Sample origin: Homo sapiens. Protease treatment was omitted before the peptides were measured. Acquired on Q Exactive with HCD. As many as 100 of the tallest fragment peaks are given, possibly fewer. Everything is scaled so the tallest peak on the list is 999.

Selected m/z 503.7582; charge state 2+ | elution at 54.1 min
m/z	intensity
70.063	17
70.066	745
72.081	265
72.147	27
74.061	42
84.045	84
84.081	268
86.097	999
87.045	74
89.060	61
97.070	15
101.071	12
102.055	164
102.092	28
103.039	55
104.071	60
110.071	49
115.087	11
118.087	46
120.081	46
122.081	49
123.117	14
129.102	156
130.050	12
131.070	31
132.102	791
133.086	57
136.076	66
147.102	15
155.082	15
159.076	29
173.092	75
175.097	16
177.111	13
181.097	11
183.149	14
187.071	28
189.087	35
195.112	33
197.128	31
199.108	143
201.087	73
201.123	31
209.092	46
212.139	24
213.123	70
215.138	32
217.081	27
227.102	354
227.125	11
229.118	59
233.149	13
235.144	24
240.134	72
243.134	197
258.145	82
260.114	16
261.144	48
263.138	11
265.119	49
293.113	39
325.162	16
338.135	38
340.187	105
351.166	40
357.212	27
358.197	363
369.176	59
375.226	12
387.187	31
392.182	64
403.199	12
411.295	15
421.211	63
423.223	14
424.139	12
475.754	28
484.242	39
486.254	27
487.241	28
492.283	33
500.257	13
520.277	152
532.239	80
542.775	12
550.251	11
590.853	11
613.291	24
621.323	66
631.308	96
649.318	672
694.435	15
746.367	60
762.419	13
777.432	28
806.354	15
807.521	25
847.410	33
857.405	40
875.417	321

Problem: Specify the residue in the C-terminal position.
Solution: Leucine or isoleucine, symbol L/I.

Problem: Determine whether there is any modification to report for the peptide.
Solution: No.

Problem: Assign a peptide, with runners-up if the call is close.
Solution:
  KEYVEPEL (0.99)

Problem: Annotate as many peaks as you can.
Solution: imm L/I 86.097 | y1 132.102 | imm P 70.066 | b5 649.318 | y3 358.197 | internal EP 227.102 | b7 875.417 | imm K-NH3 84.081 | imm V 72.081 | y2-H2O 243.134 | imm E 102.055 | b4 520.277 | internal EP-CO 199.108 | y3-H2O 340.187 | b5-H2O 631.308 | imm E-H2O 84.045 | b2 258.145 | b2-H2O 240.134 | a5 621.323 | imm Y 136.076 | internal EYV 392.182 | b3 421.211 | b6 746.367 | internal VE 229.118 | internal EY-CO 265.119 | y2 261.144 | internal EP-H2O 209.092 | b7-H2O 857.405 | internal EY 293.113 | a4 492.283 | internal VE-CO 201.123 | y4 487.241 | internal YV-CO 235.144 | b5 2+ 325.162 | b3-H2O 403.199 | internal YV 263.138

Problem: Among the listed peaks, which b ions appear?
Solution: b2, b3, b4, b5, b6 and b7.

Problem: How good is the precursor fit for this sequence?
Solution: With a calculated m/z of 503.7582, the error comes to 0.0 ppm.

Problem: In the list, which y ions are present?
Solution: y1, y2, y3 and y4.